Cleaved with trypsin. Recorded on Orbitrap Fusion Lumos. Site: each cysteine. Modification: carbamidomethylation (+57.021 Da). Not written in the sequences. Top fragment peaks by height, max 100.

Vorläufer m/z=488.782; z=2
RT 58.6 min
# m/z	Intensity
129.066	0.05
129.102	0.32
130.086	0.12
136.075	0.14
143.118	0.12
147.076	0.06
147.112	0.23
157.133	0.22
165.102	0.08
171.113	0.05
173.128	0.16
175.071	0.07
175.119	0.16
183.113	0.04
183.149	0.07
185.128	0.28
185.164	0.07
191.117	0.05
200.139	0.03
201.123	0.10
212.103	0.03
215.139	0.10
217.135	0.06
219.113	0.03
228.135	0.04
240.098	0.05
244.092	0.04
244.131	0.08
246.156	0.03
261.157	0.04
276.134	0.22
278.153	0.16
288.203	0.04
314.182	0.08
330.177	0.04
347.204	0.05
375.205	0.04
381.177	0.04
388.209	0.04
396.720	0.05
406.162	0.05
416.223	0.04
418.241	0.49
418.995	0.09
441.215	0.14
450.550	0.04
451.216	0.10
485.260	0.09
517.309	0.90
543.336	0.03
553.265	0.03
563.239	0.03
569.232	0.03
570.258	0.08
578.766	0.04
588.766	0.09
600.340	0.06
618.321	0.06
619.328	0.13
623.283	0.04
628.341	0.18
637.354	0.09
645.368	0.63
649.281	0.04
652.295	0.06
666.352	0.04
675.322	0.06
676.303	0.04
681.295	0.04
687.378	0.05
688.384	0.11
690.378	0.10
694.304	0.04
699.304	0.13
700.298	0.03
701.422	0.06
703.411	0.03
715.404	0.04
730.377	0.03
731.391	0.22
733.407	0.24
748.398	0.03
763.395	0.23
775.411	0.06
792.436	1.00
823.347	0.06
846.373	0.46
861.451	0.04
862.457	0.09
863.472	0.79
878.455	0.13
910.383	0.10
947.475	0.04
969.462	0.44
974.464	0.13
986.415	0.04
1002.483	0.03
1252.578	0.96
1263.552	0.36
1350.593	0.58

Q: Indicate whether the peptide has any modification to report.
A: No, none to report.

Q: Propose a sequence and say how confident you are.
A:
  IAFQVATAR (almost certain)

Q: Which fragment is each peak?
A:
- y1, 175.119
- y2, 246.156
- y3, 347.204
- y4, 418.241
- y5, 517.309
- y6, 645.368
- y7, 792.436
- y7(2+), 396.720
- y8, 863.472
- b2, 185.128
- y3-NH3, 330.177
- y6-NH3, 628.341
- y7-NH3, 775.411
- y7-NH3(2+), 388.209
- a2, 157.133
- internal ATA, 244.131
- internal FQV, 375.205

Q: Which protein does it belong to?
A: Cilia- and flagella-associated protein 44 (g.23961, A0A1B6FQT9, Cuerna arida), residues 943 to 951.